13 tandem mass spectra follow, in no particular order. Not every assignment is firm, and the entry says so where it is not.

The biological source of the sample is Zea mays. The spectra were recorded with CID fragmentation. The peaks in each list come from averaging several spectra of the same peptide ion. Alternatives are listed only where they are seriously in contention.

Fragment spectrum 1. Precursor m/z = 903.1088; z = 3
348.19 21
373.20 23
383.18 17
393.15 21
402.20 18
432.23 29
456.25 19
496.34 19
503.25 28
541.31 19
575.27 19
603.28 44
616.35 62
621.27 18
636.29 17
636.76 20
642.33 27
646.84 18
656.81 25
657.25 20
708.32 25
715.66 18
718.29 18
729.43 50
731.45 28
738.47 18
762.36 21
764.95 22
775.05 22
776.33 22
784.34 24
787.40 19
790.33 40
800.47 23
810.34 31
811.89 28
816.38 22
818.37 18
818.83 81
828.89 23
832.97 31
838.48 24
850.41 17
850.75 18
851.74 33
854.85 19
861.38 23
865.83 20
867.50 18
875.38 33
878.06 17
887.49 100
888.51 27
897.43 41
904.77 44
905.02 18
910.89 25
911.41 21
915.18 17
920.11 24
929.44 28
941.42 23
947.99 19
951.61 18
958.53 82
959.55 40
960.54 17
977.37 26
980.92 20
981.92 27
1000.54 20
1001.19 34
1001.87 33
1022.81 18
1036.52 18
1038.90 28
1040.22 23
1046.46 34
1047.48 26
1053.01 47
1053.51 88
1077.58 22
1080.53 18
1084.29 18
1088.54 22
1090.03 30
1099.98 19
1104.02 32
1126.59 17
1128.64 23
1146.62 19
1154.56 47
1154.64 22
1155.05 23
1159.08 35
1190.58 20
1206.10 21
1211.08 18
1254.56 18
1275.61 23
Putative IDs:
1. SALEMAPC[Carbamidomethyl]NHSAYFGLASALLAWAR [0.90]
Modified residues: carbamidomethylation on C8
Calculated mass: 2706.3047 Da
Bonds covered: 12 of 24
Peaks accounted for:
432.23	y3
503.25	y4
616.35	y5
729.43	y6
800.47	y7
887.49	y8
958.53	y9
1128.64	y11
1053.01	y19(2+)
1088.54	y20(2+)
850.41	y23(3+)
603.28	b6
790.33	b14(2+)
818.83	b15(2+)
875.38	b16(2+)
910.89	b17(2+)
1046.46	b20(2+)
383.18	b4-H2O
810.34	b15-NH3(2+)
980.92	b19-H2O(2+)
575.27	a6
897.43	precursor-NH3(3+)
850.75	y23(3+) isotope
888.51	y8 isotope
911.41	b17(2+) isotope
1053.51	y19(2+) isotope

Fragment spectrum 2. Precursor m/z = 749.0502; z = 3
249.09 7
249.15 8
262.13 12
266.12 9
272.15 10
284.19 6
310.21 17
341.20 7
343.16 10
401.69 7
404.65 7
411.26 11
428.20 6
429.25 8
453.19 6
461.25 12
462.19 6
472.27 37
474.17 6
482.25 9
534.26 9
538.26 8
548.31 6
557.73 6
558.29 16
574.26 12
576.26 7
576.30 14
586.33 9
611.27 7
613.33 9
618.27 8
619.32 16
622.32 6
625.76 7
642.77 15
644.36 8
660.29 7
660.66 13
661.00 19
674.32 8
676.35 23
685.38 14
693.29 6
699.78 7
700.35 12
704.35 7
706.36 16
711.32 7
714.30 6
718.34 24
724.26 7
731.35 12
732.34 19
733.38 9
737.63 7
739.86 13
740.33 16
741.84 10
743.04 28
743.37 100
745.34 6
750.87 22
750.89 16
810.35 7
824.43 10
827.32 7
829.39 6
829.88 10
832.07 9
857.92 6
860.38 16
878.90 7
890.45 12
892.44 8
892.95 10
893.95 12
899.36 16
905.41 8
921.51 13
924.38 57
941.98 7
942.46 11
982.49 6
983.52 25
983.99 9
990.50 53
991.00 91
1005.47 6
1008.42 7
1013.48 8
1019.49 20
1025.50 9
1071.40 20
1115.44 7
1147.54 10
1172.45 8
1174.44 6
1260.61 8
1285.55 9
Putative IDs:
1. QHPVEGTATQQFVHNVPIDK [0.90]
Modified residues: none
Calculated mass: 2244.1287 Da
Bonds covered: 8 of 19
Peaks accounted for:
262.13	y2
472.27	y4
685.38	y6
921.51	y8
461.25	y8(2+)
892.44	y16(2+)
941.98	y17(2+)
990.50	y18(2+)
706.36	y19(3+)
266.12	b2
704.35	y12-H2O(2+)
249.09	b2-NH3
574.26	b5-NH3
731.35	b7-H2O
732.34	b7-NH3
401.69	b8-H2O(2+)
829.39	b15-NH3(2+)
878.90	b16-NH3(2+)
983.99	b18-NH3(2+)
743.04	precursor-H2O(3+)
743.37	precursor-NH3(3+)
310.21	internal VPI
892.95	y16(2+) isotope
991.00	y18(2+) isotope

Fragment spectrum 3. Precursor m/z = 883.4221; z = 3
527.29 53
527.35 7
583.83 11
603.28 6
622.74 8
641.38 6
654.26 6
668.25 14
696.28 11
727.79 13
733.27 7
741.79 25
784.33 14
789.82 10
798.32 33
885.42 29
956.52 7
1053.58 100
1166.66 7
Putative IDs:
1. TNC[Carbamidomethyl]VKPC[Carbamidomethyl]AEDC[Carbamidomethyl]FLPSDINPAVLK [0.90]
Modified residues: carbamidomethylation on C3, carbamidomethylation on C7 and carbamidomethylation on C11
Calculated mass: 2647.2444 Da
Bonds covered: 7 of 22
Peaks accounted for:
527.35	y5
641.38	y6
956.52	y9
1053.58	y10
527.29	y10(2+)
1166.66	y11
583.83	y11(2+)
603.28	b5
668.25	b11(2+)
741.79	b12(2+)
798.32	b13(2+)
733.27	b12-NH3(2+)
789.82	b13-NH3(2+)

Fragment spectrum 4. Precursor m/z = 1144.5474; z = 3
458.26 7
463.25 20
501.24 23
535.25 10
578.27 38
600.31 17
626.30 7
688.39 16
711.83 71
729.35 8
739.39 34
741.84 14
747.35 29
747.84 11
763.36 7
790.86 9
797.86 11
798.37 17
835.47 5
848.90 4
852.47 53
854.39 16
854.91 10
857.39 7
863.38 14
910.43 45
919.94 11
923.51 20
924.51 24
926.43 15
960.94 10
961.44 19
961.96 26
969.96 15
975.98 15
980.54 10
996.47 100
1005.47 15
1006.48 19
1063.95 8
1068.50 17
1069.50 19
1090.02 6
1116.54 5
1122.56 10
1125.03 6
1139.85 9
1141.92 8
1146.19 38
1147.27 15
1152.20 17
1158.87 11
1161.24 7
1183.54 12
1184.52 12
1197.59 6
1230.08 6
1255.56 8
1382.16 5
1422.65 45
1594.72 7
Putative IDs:
1. SVYIDPSNVDDYLVGSITAPAADPNAGEVYYR [0.90]
Modified residues: none
Calculated mass: 3430.6205 Da
Bonds covered: 14 of 31
Peaks accounted for:
501.24	y3
600.31	y4
729.35	y5
857.39	y7
1068.50	y9
1183.54	y10
1422.65	y13
711.83	y13(2+)
747.35	y14(2+)
1594.72	y15
797.86	y15(2+)
854.39	y16(2+)
926.43	y18(2+)
975.98	y19(2+)
463.25	b4
578.27	b5
747.84	y14(2+) isotope
798.37	y15(2+) isotope
1069.50	y9 isotope

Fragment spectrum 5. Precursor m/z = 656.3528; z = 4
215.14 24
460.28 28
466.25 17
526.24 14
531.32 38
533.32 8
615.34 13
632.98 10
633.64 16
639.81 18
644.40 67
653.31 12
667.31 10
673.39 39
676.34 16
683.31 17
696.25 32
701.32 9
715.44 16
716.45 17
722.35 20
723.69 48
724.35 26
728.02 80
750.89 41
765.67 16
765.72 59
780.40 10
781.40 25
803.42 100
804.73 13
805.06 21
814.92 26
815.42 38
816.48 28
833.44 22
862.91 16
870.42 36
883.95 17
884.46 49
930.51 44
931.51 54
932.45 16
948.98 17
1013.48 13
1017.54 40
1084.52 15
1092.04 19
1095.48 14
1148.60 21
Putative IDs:
1. TIILGVEMHGAPLC[Carbamidomethyl]ISPHEILHGK [0.90]
Modified residues: carbamidomethylation on C14
Calculated mass: 2621.3822 Da
Bonds covered: 11 of 23
Peaks accounted for:
833.44	y7
930.51	y8
1017.54	y9
750.89	y13(2+)
814.92	y15(2+)
948.98	y17(2+)
632.98	y17(3+)
1013.48	y18(2+)
728.02	y20(3+)
765.72	y21(3+)
215.14	b2
803.42	b15(2+)
723.69	b20(3+)
815.42	y7-H2O

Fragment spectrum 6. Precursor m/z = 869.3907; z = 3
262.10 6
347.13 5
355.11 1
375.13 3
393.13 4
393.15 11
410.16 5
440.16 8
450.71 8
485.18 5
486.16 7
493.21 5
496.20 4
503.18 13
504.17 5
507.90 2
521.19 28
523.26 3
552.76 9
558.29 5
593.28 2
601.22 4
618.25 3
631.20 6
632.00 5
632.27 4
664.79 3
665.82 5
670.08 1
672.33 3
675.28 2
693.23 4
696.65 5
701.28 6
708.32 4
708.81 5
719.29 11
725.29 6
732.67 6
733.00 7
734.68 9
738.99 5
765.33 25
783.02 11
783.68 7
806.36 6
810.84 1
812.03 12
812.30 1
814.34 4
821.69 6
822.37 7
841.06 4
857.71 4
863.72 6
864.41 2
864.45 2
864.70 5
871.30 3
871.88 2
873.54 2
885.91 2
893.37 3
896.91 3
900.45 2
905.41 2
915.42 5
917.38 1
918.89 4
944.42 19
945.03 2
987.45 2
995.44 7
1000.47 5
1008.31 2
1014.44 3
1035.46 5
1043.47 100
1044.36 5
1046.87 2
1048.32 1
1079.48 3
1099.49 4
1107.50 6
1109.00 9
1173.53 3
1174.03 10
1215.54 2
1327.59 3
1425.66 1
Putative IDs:
1. SSSMQPTPVYNSPNESPSHPSYGR [0.90]
Modified residues: none
Calculated mass: 2605.1503 Da
Bonds covered: 10 of 23
Peaks accounted for:
900.45	y8
450.71	y8(2+)
987.45	y9
1327.59	y12
944.42	y17(2+)
1043.47	y19(2+)
1107.50	y20(2+)
262.10	b3
393.15	b4
521.19	b5
618.25	b6
719.29	b7
915.42	b9
1014.44	b19(2+)
1099.49	y10-NH3
375.13	b4-H2O
503.18	b5-H2O
504.17	b5-NH3
601.22	b6-NH3
701.28	b7-H2O
493.21	a5
863.72	precursor-NH3(3+)
558.29	internal PTPVY
672.33	internal PTPVYN

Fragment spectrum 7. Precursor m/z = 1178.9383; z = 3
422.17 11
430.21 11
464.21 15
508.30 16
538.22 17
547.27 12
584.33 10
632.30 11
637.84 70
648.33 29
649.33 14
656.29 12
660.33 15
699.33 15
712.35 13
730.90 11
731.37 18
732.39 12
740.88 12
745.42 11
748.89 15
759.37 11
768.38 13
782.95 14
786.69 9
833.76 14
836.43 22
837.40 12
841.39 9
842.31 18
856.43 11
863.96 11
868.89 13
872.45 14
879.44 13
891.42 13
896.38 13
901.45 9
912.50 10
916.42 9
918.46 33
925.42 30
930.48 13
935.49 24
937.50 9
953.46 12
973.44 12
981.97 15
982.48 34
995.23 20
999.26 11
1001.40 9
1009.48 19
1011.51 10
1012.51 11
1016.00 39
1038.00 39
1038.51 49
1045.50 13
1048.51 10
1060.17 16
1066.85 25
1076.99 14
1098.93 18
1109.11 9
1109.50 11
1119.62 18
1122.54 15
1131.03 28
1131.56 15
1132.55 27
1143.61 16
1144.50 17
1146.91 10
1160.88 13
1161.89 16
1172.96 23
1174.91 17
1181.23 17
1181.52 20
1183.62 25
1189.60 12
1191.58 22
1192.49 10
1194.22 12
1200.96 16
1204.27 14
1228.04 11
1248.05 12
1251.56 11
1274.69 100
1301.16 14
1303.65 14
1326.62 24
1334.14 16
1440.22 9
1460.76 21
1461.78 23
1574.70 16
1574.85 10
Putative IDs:
1. TAYQALSTVDAEANQGDLILWPPTVIIENTYK [0.60]
Peaks accounted for:
1274.69	y11
637.84	y11(2+)
1460.76	y12
730.90	y12(2+)
464.21	b4
648.33	b6
836.43	b8
935.49	b9
918.46	b9-NH3
1303.65	b13-H2O
1172.96	precursor-H2O(3+)
649.33	b6 isotope
1461.78	y12 isotope

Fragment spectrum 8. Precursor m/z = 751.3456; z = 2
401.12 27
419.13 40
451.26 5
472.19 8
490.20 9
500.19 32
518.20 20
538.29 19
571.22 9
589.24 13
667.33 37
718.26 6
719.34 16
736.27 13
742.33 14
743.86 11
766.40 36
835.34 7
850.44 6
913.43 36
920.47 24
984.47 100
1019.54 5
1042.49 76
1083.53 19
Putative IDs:
1. SDDTVAM[Oxidation]VESYLR [0.99]
Modified residues: oxidation on M7
Calculated mass: 1500.6766 Da
Bonds covered: 7 of 12
Peaks accounted for:
451.26	y3
538.29	y4
667.33	y5
766.40	y6
913.43	y7
984.47	y8
1083.53	y9
419.13	b4
518.20	b5
589.24	b6
736.27	b7
835.34	b8
920.47	y8-CH4SO
1019.54	y9-CH4SO
401.12	b4-H2O
500.19	b5-H2O
571.22	b6-H2O
718.26	b7-H2O
490.20	a5
719.34	precursor-CH4SO(2+)
742.33	precursor-H2O(2+)

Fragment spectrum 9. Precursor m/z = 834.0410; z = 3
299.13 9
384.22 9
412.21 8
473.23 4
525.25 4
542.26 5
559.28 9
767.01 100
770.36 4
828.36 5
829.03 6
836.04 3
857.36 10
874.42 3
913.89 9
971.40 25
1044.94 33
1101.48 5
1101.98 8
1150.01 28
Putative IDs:
1. SNPLFDISTDHPATYYEDMQR [0.90]
Modified residues: none
Calculated mass: 2499.1013 Da
Bonds covered: 7 of 20
Peaks accounted for:
857.36	y14(2+)
913.89	y15(2+)
971.40	y16(2+)
1044.94	y17(2+)
1101.48	y18(2+)
1150.01	y19(2+)
767.01	y19(3+)
299.13	b3
412.21	b4
559.28	b5
874.42	b8
542.26	b5-NH3
770.36	b7-NH3
384.22	a4
828.36	precursor-NH3(3+)
473.23	internal PLFD
1101.98	y18(2+) isotope

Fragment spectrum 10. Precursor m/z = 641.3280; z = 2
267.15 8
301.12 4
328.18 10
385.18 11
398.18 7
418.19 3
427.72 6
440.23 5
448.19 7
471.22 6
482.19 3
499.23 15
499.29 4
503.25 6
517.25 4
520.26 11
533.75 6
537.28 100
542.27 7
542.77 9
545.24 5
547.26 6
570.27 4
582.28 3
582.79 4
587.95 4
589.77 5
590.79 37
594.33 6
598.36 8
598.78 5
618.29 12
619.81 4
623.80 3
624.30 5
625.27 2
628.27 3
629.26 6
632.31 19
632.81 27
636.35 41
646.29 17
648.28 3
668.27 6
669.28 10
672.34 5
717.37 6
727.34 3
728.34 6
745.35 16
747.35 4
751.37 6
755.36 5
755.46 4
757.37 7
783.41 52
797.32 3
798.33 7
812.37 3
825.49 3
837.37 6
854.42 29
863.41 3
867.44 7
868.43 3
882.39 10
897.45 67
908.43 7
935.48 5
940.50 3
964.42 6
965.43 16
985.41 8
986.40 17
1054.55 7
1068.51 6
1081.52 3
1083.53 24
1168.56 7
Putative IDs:
1. TPWNFVPAGHR [0.99]
Modified residues: none
Calculated mass: 1280.6414 Da
Bonds covered: 7 of 10
Peaks accounted for:
440.23	y4
537.28	y5
636.35	y6
783.41	y7
897.45	y8
1083.53	y9
542.27	y9(2+)
590.79	y10(2+)
385.18	b3
499.23	b4
646.29	b5
745.35	b6
533.75	y9-NH3(2+)
582.28	y10-NH3(2+)
482.19	b4-NH3
628.27	b5-H2O
629.26	b5-NH3
727.34	b6-H2O
471.22	a4
618.29	a5
717.37	a6
632.31	precursor-H2O(2+)
632.81	precursor-NH3(2+)
301.12	internal WN
398.18	internal PWN
448.19	internal WNF
545.24	internal PWNF
547.26	internal WNFV
542.77	y9(2+) isotope

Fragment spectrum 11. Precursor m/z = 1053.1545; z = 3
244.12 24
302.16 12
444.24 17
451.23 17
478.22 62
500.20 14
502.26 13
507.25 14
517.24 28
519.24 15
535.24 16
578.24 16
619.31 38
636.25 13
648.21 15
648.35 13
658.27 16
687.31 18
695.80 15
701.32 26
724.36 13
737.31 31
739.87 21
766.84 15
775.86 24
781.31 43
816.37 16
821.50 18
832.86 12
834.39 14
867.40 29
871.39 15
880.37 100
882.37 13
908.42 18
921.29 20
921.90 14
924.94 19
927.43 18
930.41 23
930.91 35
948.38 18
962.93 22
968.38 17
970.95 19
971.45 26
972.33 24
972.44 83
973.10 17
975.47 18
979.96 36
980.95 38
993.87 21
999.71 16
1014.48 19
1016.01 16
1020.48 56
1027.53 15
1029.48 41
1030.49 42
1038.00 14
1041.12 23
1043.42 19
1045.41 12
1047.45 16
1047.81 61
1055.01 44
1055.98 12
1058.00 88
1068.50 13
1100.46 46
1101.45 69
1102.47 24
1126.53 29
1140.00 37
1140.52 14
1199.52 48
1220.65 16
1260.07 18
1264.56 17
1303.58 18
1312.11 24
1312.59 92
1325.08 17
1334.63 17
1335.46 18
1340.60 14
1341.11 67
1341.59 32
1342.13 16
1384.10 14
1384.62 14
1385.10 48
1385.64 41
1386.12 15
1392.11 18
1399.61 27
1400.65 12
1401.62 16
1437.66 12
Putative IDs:
1. SGVFSGPC[Carbamidomethyl]DTTTVNHVVTVVGYGSTGSDSGGR [0.90]
Modified residues: carbamidomethylation on C8
Calculated mass: 3156.4418 Da
Bonds covered: 12 of 31
Peaks accounted for:
578.24	y6
880.37	y10
1043.42	y11
1100.46	y12
1199.52	y13
1399.61	y15
924.94	y19(2+)
1312.11	y26(2+)
1340.60	y27(2+)
1384.10	y28(2+)
244.12	b3
478.22	b5
535.24	b6
930.41	b18(2+)
979.96	b19(2+)
1029.48	b20(2+)
1058.00	b21(2+)
1016.01	y21-H2O(2+)
1303.58	y26-NH3(2+)
517.24	b6-H2O
871.39	b17-NH3(2+)
921.90	b18-NH3(2+)
970.95	b19-H2O(2+)
971.45	b19-NH3(2+)
1020.48	b20-H2O(2+)
1325.08	b27-H2O(2+)
507.25	a6
1047.45	precursor-NH3(3+)
930.91	b18(2+) isotope
1384.62	y28(2+) isotope

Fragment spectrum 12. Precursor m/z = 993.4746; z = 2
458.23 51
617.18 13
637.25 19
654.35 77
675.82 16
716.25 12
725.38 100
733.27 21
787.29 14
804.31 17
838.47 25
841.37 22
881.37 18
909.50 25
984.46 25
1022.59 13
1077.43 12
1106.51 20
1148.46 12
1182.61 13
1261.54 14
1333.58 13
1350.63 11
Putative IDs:
1. QDMSGDVAC[Carbamidomethyl]LAIAPVPEGR [0.90]
Modified residues: carbamidomethylation on C9
Calculated mass: 1984.9346 Da
Bonds covered: 8 of 18
Peaks accounted for:
458.23	y4
654.35	y6
725.38	y7
838.47	y8
909.50	y9
1022.59	y10
1182.61	y11
733.27	b7
804.31	b8
1077.43	b10
1148.46	b11
1261.54	b12
617.18	b6-NH3
716.25	b7-NH3
787.29	b8-NH3
984.46	precursor-H2O(2+)

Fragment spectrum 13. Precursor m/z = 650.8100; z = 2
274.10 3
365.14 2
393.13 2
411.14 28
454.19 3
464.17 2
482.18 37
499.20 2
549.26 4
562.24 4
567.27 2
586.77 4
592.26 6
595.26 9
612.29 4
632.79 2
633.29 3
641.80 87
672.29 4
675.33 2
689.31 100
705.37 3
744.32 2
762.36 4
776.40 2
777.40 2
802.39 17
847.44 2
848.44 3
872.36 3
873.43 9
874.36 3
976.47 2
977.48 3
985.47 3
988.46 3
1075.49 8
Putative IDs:
1. QPSDALPSNSER [0.99]
Modified residues: none
Calculated mass: 1299.6055 Da
Bonds covered: 7 of 11
Peaks accounted for:
592.26	y5
689.31	y6
802.39	y7
873.43	y8
988.46	y9
1075.49	y10
586.77	y11(2+)
499.20	b5
612.29	b6
672.29	y6-NH3
411.14	b4-NH3
482.18	b5-NH3
595.26	b6-NH3
641.80	precursor-H2O(2+)
274.10	internal SDA